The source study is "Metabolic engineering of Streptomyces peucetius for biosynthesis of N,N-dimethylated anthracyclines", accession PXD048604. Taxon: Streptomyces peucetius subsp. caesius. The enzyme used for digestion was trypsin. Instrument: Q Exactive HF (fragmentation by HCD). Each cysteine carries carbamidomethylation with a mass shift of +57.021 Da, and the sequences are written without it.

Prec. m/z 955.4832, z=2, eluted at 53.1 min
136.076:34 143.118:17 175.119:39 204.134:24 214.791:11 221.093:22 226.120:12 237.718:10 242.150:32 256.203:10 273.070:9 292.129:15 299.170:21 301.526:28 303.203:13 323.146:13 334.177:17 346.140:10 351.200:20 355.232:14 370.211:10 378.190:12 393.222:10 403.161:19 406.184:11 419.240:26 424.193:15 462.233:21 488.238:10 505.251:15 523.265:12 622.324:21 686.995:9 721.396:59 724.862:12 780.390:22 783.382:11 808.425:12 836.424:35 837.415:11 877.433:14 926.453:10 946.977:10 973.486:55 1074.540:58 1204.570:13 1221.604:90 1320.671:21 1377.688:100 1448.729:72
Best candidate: YGLQAGVFTHDVQTAFR (prob. 0.99)
Modifications: none
Molecular formula: C87H128N24O25
Calculated monoisotopic mass: 1908.9482 Da
Precursor error: +1.9 ppm
Cleavages seen: 13 of 16
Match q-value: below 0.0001
From protein: Aldehyde dehydrogenase family protein (OGH68_26820, A0ABY6ICI6)
Protein's organism: Streptomyces peucetius
Precursor neutral mass: 1908.952 Da
Assigned peaks:
136.076 → imm. Y
175.119 → y1
221.093 → b2
242.150 → int(LQ)
299.170 → int(GLQ)
334.177 → b3
370.211 → int(GLQA)
393.222 → y3
462.233 → b4
622.324 → y5
721.396 → y6
724.862 → y13^2
780.390 → y14-NH3^2
836.424 → b8
946.977 → p-NH3^2
973.486 → y8
1074.540 → b10
1204.570 → y10-NH3
1221.604 → y10
1320.671 → y11
1377.688 → y12
1448.729 → y13